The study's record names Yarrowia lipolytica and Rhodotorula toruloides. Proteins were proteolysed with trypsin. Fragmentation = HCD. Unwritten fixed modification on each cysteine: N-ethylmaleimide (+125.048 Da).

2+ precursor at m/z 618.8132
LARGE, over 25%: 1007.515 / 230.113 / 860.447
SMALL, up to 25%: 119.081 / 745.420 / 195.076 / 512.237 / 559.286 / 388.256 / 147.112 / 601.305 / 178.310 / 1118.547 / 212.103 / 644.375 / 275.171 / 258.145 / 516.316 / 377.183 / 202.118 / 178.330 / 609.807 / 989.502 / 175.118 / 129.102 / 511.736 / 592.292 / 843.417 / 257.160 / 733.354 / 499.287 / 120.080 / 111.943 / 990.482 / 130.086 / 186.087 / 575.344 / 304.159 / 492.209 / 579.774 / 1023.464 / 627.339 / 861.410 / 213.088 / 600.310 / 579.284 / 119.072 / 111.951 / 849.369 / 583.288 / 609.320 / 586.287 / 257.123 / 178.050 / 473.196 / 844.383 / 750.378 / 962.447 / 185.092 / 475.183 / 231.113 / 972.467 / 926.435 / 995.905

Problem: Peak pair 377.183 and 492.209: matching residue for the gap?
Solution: Gap 115.026: aspartate (D), residue mass 115.027.

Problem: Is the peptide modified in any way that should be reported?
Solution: No modifications to list.

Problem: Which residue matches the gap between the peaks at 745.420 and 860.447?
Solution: The separation is 115.027, consistent with aspartate (D) at residue mass 115.027.

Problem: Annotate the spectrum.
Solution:
| m/z | ion |
|---|---|
| 147.112 | y(1) |
| 275.171 | y(2) |
| 388.256 | y(3) |
| 516.316 | y(4) |
| 644.375 | y(5) |
| 745.420 | y(6) |
| 860.447 | y(7) |
| 1007.515 | y(8) |
| 230.113 | b(2) |
| 377.183 | b(3) |
| 492.209 | b(4) |
| 849.369 | b(7) |
| 962.447 | b(8) |
| 129.102 | y(1)-H2O |
| 130.086 | y(1)-NH3 |
| 257.160 | y(2)-H2O |
| 258.145 | y(2)-NH3 |
| 499.287 | y(4)-NH3 |
| 627.339 | y(5)-NH3 |
| 843.417 | y(7)-NH3 |
| 989.502 | y(8)-H2O |
| 990.482 | y(8)-NH3 |
| 1118.547 | y(9)-NH3 |
| 559.286 | y(9)-H2O++ |
| 212.103 | b(2)-H2O |
| 213.088 | b(2)-NH3 |
| 475.183 | b(4)-NH3 |
| 202.118 | a(2) |
| 609.807 | precursor-H2O++ |
| 257.123 | int QQ |
| 473.196 | int DTQQ |
| 120.080 | immonium F |

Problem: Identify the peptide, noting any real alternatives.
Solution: TQFDTQQLQK (prob. 99%)